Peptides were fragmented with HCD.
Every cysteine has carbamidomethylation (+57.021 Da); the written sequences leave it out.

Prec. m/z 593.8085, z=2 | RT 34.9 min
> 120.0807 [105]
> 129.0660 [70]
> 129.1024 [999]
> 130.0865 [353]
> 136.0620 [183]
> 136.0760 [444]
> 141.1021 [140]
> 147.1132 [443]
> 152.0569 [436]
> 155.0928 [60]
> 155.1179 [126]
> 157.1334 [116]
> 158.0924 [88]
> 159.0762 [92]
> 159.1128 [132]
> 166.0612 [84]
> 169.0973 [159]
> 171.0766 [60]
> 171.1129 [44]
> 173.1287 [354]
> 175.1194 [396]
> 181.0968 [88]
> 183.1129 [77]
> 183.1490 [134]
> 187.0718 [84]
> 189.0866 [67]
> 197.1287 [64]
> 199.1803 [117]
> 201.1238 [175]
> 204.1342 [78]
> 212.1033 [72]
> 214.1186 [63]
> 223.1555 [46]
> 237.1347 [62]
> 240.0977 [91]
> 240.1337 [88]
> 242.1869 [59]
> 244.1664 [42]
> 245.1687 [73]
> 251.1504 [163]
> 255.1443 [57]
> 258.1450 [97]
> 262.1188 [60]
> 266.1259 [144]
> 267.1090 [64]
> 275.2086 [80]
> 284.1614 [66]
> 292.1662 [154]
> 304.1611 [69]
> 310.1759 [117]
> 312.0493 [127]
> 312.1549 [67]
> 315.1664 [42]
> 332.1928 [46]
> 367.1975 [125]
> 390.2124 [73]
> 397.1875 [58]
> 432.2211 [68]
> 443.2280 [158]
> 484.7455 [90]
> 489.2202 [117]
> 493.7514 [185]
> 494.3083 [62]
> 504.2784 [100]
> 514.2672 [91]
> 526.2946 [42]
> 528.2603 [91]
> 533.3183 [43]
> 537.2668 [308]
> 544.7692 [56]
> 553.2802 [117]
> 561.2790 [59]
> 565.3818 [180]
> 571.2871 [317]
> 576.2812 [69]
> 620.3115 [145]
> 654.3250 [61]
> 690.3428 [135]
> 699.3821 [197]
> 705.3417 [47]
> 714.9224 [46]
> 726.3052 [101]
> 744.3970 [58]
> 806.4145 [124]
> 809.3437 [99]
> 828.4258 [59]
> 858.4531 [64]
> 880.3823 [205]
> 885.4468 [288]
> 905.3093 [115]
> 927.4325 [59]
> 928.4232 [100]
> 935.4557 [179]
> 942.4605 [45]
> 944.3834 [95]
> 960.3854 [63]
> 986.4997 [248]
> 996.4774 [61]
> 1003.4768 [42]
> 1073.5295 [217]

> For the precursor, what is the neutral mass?
Mass (neutral) 1185.602 Da, computed as (m/z − 1.00728) × 2.

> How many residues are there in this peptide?
It contains 11 residues.

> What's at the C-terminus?
Lysine, i.e. K.

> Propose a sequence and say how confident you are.
LSTGEKGFGYK
Reliability: 99%

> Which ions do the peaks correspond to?
- 147.1132: y1
- 310.1759: y2
- 367.1975: y3
- 514.2672: y4
- 571.2871: y5
- 699.3821: y6
- 828.4258: y7
- 885.4468: y8
- 443.2280: y8²⁺
- 986.4997: y9
- 493.7514: y9²⁺
- 1073.5295: y10
- 537.2668: y10²⁺
- 201.1238: b2
- 129.1024: y1-H2O
- 130.0865: y1-NH3
- 292.1662: y2-H2O
- 484.7455: y9-H2O²⁺
- 528.2603: y10-H2O²⁺
- 183.1129: b2-H2O
- 284.1614: b3-H2O
- 173.1287: a2
- 262.1188: int(GFG)
- 315.1664: int(GEK)
- 390.2124: int(KGFG)
- 120.0807: immonium F
- 136.0760: immonium Y

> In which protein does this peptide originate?
Peptidyl-prolyl cis-trans isomerase A (PPIA, P62937), residues 39 to 49.

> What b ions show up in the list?
b2.

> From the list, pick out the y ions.
y1, y2, y3, y4, y5, y6, y7, y8, y9 and y10.